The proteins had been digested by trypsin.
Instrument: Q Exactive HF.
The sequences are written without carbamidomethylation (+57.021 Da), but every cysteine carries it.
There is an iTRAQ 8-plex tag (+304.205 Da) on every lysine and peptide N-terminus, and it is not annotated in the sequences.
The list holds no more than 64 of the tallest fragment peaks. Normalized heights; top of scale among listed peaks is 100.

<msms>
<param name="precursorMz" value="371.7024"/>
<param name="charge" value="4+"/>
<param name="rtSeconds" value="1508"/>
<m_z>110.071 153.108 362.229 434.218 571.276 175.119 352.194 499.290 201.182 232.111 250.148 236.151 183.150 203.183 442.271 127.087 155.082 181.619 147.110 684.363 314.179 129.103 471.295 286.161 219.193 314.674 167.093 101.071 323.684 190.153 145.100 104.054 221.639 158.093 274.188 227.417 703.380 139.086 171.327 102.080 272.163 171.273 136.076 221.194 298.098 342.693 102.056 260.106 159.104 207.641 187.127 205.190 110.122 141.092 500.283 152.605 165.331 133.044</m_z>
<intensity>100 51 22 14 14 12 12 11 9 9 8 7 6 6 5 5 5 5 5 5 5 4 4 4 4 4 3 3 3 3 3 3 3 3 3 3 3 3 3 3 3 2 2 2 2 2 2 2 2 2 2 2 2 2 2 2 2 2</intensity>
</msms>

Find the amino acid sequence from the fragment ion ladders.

Precursor m/z = 371.7024, charge = 4+, neutral mass = 1482.780 Da.

y series from the C-terminal end, starting value H2O + H+ (19.018):
y1 175.119: +156.101 = R
y2 274.188: +99.069 = V
y3 434.218: +160.030 = C(+57.02)
y4 571.276: +137.058 = H
y5 684.363: +113.087 = L/I
Remaining mass between the last y ion and MH+: 799.42 = a gap, not read here

For the b series, read from the N-terminus and start from a proton (1.007):
b1 362.229: +361.222 = G with the terminal +304.21
b2 499.290: +137.061 = H
b4 703.380: +204.090 = a gap, perhaps F + G

Across the two ladders, b 703.380 to the complement of y 684.363: 97.05 = P

Result: GH<204.090>PLHCVR, incomplete where a mass is shown. Leu and Ile weigh the same, so both are written L.

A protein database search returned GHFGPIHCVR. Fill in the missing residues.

FG weighs 204.090, for the gap of 204.090.
The whole peptide comes to 1482.782 Da, against 1482.780 measured.

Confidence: 99%
Matched peaks: 110.071 -> imm. H | 362.229 -> b1+ | 434.218 -> y3+ | 571.276 -> y4+ | 175.119 -> y1+ | 352.194 -> b4++ | 499.290 -> b2+ | 232.111 -> CV-CO internal | 250.148 -> b2++ | 127.087 -> GP-CO internal | 155.082 -> GP internal | 684.363 -> y5+ | 471.295 -> a2+ | 314.674 -> b3-H2O++ | 323.684 -> b3++ | 158.093 -> y1-NH3+ | 274.188 -> y2+ | 703.380 -> b4+ | 298.098 -> HC internal | 260.106 -> CV internal | 133.044 -> imm. C(cam)